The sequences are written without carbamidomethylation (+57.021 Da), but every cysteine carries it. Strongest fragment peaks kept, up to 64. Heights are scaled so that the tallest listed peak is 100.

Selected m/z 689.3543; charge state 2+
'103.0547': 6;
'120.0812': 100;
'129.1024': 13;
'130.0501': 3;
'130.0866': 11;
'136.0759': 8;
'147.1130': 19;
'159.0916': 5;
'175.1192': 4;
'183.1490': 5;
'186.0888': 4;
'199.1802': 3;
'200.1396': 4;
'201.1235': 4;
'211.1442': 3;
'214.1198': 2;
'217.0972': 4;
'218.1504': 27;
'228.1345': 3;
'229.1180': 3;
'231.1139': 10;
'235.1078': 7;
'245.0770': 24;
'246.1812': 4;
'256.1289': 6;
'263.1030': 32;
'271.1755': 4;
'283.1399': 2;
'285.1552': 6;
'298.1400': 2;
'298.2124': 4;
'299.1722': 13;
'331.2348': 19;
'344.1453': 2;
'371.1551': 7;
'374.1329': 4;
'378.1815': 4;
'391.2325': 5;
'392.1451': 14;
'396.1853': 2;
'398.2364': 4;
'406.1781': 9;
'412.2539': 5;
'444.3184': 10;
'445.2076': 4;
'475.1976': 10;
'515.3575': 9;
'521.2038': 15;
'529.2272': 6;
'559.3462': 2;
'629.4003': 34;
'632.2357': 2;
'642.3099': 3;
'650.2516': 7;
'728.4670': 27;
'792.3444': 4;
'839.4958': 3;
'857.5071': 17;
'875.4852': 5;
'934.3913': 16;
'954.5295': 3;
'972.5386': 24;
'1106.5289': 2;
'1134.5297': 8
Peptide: [-17.0265]-QFFDEVNALIAK (99%)
Mods: cyclisation to pyroglutamate on the N-terminus
Error: -2.6 ppm
Matched intensity: 80%
Species: Sordaria macrospora
Neutral mass: 1376.694 Da
Fragment ions: 120.0812 = immonium F; 129.1024 = y1-H2O; 130.0866 = y1-NH3; 147.1130 = y1; 186.0888 = int(NA); 200.1396 = y2-H2O; 201.1235 = y2-NH3; 214.1198 = int(VN); 218.1504 = y2; 229.1180 = int(EV); 231.1139 = a2; 235.1078 = int(FD-CO); 245.0770 = int(DE); 263.1030 = int(FD); 285.1552 = int(VNA); 298.2124 = int(ALI); 299.1722 = int(NAL); 331.2348 = y3; 344.1453 = int(DEV); 374.1329 = int(FDE-H2O); 378.1815 = a3; 392.1451 = int(FDE); 406.1781 = b3; 412.2539 = int(NALI); 444.3184 = y4; 515.3575 = y5; 521.2038 = b4; 629.4003 = y6; 632.2357 = b5-H2O; 650.2516 = b5; 728.4670 = y7; 839.4958 = y8-H2O; 857.5071 = y8; 934.3913 = b8; 954.5295 = y9-H2O; 972.5386 = y9

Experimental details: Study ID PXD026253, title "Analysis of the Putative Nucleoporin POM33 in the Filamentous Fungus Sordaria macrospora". The biological material was derived from Sordaria macrospora. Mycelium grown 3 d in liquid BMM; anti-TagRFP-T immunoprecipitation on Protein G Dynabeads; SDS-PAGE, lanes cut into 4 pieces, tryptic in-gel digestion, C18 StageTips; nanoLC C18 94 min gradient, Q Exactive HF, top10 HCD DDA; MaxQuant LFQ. The sample: material: mycelium; medium: biomalt maize medium (BMM), liquid; time: 3 days growth; extract: anti-TagRFP-T pulldown, in-gel tryptic digest. Peptides were generated by digestion with trypsin. Measured on Q Exactive HF. Charge deconvolution was applied to those fragments whose charge was readable.